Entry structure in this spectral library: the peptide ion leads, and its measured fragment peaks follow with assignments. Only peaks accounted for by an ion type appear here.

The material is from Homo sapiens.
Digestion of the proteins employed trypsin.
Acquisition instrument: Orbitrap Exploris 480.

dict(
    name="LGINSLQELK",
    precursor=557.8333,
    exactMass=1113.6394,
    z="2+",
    peakList={1001.564: (61, "y9"), 984.539: (8, "y9-NH3"), 944.543: (16, "y8"), 831.459: (100, "y7"), 814.436: (13, "y7-NH3"), 717.416: (45, "y6"), 630.384: (19, "y5"), 517.299: (14, "y4"), 472.776: (8, "y8++"), 389.241: (8, "y3"), 284.198: (7, "b3"), 260.197: (11, "y2"), 228.135: (10, "internal IN"), 201.124: (8, "internal SL"), 173.129: (7, "internal SL-CO"), 171.113: (21, "b2"), 147.113: (19, "y1"), 143.118: (17, "a2"), 130.086: (7, "y1-NH3"), 129.102: (18, "y1-H2O"), 102.055: (6, "imm E")}
)
Probability: 0.99